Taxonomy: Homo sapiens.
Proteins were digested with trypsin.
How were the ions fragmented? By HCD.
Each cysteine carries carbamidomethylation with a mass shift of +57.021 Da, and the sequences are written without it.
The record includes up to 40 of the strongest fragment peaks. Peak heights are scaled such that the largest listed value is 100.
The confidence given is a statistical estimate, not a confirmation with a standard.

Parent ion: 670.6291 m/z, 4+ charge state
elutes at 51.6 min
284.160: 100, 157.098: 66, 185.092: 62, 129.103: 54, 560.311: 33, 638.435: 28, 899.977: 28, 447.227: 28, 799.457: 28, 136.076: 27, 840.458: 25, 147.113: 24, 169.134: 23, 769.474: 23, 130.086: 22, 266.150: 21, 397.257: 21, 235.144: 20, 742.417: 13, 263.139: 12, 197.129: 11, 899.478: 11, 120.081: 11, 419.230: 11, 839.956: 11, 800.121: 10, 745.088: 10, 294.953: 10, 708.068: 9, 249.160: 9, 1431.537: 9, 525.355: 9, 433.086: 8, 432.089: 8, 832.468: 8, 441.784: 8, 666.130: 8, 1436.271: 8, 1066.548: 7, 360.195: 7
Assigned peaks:
  147.113 y1 +K
  397.257 y3 +LH
  525.355 y4 +K
  638.435 y5 +L
  769.474 y6 +M
  441.784 y7 2+ +I
  839.956 y15 2+
  745.088 y20 3+
  832.468 y22 3+ +VY
  185.092 b2 +SP
  284.160 b3 +V
  447.227 b4 +Y
  560.311 b5 +L
  899.478 b17 2+
  799.457 b22 3+
  129.103 y1-H2O
  130.086 y1-NH3
  266.150 b3-H2O
  742.417 b7-H2O
  157.098 a2
  419.230 a4
  666.130 p-H2O 4+
  169.134 internal PV-CO
  197.129 internal PV
  235.144 internal VY-CO
  263.139 internal VY
  360.195 internal PVY
  136.076 immonium Y
Leading candidate: SPVYLTVLKHGDGTTLDIMLKLHK (confident, 99%)
Modified residues: none | Elemental formula: C122H203N31O34S | Mass error: +1.6 ppm | Share of listed intensity explained: 83% | From protein: Puromycin-sensitive aminopeptidase (NPEPPS, P55786) | Residues: 745-768 | Organism: Homo sapiens | Order not fixed by the main ion series: S1-P2, T6-K9, H10-D17